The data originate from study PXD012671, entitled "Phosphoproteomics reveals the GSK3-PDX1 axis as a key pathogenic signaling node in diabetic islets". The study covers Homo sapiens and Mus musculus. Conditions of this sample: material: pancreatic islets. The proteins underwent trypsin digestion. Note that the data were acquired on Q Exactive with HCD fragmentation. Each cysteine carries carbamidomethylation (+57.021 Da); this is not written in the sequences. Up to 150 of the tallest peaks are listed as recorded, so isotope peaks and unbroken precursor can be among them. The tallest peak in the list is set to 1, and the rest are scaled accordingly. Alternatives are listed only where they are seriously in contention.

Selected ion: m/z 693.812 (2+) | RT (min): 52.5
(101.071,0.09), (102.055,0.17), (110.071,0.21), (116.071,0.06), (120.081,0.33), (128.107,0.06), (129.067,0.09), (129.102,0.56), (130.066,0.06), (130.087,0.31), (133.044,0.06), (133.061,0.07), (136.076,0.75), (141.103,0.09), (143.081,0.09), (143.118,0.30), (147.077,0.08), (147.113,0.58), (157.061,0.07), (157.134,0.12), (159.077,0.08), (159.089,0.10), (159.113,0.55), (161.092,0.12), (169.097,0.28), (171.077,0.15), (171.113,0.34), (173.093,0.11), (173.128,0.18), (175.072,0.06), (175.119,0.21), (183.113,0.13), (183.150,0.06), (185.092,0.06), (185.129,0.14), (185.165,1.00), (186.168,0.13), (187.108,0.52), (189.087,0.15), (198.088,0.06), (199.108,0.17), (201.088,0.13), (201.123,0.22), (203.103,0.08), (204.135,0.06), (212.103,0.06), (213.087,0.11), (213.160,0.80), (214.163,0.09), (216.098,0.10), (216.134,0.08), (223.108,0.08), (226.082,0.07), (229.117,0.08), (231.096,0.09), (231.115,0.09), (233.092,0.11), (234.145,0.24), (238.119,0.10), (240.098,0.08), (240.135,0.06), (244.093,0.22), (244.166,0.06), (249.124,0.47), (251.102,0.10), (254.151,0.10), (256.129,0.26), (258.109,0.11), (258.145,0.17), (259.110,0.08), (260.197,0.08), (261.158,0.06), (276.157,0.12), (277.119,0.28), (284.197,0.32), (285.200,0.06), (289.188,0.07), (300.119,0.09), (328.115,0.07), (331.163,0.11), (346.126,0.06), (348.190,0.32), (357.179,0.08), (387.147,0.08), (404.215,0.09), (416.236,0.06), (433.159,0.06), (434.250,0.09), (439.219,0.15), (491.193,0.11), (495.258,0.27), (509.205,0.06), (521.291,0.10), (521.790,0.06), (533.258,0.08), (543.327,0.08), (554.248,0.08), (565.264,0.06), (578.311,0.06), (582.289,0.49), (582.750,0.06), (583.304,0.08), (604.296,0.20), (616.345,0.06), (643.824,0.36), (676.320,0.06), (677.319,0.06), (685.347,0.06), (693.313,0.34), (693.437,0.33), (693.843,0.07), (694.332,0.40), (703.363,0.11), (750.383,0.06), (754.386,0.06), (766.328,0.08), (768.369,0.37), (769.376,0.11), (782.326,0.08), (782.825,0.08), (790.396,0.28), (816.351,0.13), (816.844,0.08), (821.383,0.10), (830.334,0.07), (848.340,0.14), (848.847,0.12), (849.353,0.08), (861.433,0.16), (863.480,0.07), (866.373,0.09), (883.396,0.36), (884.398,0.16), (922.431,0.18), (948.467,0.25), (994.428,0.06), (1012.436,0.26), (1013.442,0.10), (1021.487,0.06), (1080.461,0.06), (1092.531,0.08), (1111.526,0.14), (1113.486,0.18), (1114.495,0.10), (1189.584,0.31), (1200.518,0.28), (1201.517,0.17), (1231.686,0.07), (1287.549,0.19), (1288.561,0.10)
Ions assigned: 147.113 y_1 +K; 234.145 y_2 +S; 348.190 y_3 +N; 495.258 y_4 +F; 582.289 y_5 +S; 768.369 y_6 +W; 883.396 y_7 +D; 1012.436 y_8 +E; 1113.486 y_9 +T; 1200.518 y_10 +S; 1287.549 y_11 +S; 187.108 b_2 +VS; 129.102 y_1-H2O; 130.087 y_1-NH3; 216.134 y_2-H2O; 331.163 y_3-NH3; 565.264 y_5-NH3; 866.373 y_7-NH3; 994.428 y_8-H2O; 169.097 b_2-H2O; 256.129 b_3-H2O; 357.179 b_4-H2O; 159.113 a_2; 328.115 internal-TED-H2O; 346.126 internal-TED; 433.159 internal-STED; 102.055 imm. E; 120.081 imm. F; 159.089 imm. W; 769.376 y_6 13C; 884.398 y_7 13C; 1013.442 y_8 13C; 1114.495 y_9 13C; 1201.517 y_10 13C; 1288.561 y_11 13C
Best match: VSSTEDWSFNSK, firm
PTMs: none; Elemental formula: C60H87N15O23; Monoisotopic mass: 1385.6099 Da; Intensity explained: 33%; Cleavages seen: 11 of 11; Source protein: Beta-mannosidase (MANBA, O00462); Position in protein: 569-580; Precursor neutral mass: 1385.609 Da; Order not fixed by the main ion series: none